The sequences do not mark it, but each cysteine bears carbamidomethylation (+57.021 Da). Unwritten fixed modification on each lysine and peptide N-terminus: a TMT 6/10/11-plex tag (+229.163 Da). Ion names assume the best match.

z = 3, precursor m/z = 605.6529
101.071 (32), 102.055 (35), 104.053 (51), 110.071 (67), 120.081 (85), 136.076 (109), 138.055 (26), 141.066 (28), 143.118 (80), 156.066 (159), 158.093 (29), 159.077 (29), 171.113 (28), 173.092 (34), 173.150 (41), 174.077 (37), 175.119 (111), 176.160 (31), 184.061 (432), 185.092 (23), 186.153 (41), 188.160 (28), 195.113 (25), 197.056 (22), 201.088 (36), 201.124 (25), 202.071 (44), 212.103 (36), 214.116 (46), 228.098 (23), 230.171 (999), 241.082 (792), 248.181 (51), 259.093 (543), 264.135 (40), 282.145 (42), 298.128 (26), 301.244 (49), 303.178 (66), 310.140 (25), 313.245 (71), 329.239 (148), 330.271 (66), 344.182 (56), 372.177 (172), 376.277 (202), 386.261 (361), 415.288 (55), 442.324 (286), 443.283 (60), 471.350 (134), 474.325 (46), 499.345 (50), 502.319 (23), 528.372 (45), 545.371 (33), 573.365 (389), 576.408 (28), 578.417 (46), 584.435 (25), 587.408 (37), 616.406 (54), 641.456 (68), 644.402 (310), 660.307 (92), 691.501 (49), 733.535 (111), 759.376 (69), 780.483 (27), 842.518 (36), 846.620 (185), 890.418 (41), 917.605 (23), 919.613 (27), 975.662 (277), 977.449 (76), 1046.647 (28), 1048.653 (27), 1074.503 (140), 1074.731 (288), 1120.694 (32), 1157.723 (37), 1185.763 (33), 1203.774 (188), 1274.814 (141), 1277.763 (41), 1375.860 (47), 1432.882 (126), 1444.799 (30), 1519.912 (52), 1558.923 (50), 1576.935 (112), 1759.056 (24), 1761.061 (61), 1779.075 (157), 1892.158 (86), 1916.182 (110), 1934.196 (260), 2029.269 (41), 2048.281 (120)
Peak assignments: y1 at 175.12 | y2 at 303.18 | y5 at 660.31 | y6 at 759.38 | y7 at 890.42 | y8 at 977.45 | y9 at 1074.50 | b1 at 329.24 | b2 at 442.32 | b3 at 573.37 | b4 at 644.40 | y1-NH3 at 158.09 | a1 at 301.24 | a3 at 545.37 | a4 at 616.41 | Q immonium at 101.07 | E immonium at 102.06 | M immonium at 104.05 | cleaved tag at 230.17
Candidates, best first:
1) VLMAPPSMVNNEQR, firm, 99%
Formula: C74[13C]4H132N21[15N]O23S2
Calculated mass: 1813.9382 Da
Error: -0.7 ppm
Matched intensity: 29%
Taxon: Homo sapiens
Order taken from the database: N10-E12

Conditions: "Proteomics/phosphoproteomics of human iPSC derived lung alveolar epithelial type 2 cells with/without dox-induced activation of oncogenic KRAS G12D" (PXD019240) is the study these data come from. Sample organism: Homo sapiens. Conditions of this sample: strain: iPSC line with NKX2-1 GFP and SFTPC tdTomato reporters; material: iPSC-derived alveolar epithelial type 2 cells; genotype: doxycycline-inducible KRAS G12D in AAVS1; extract: whole proteome; tmt mix: doxycycline vs vehicle. Peptides were generated by digestion with trypsin. Measurements were performed with Q Exactive HF-X as the instrument. Where isotope peaks gave a fragment's charge, it was converted to its singly charged m/z.